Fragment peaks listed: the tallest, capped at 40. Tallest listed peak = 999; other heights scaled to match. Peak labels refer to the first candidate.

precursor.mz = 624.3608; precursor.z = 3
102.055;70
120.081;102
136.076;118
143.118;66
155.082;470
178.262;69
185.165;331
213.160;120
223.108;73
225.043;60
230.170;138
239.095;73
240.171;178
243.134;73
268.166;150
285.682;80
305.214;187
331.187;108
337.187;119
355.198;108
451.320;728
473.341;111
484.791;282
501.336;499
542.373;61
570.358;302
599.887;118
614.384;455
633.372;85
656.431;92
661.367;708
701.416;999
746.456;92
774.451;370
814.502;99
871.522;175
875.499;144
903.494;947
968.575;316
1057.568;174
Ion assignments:
- immonium E, 102.055
- immonium Y, 136.076
- internal PG, 155.082
- internal LE, 243.134
- internal PGI, 268.166
- cleaved tag, 305.214
- internal PGIS, 355.198
- y_1, 451.320
- a_2, 473.341
- y_6++, 484.791
- b_2, 501.336
- y_2, 614.384
- a_3, 633.372
- b_3, 661.367
- y_3, 701.416
- a_4, 746.456
- b_4, 774.451
- y_4, 814.502
- y_5, 871.522
- a_5, 875.499
- b_5, 903.494
- y_6, 968.575
- b_7, 1057.568
Ranking:
1. (tmtpro)-PVC(cam)LEPGISYK(tmtpro), probability 99%
Mods: a TMTpro tag on the N-terminus, carbamidomethylation on C3 and a TMTpro tag on K11
Calculated mass: 1870.0520 Da
Intensity explained: 78%
Order taken from the database: P1-V2

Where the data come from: The sample was prepared from Mus musculus. Recorded for this sample: material: heart. Enzymatic digestion was performed using trypsin. How were the spectra acquired? On Orbitrap Fusion Lumos, using HCD.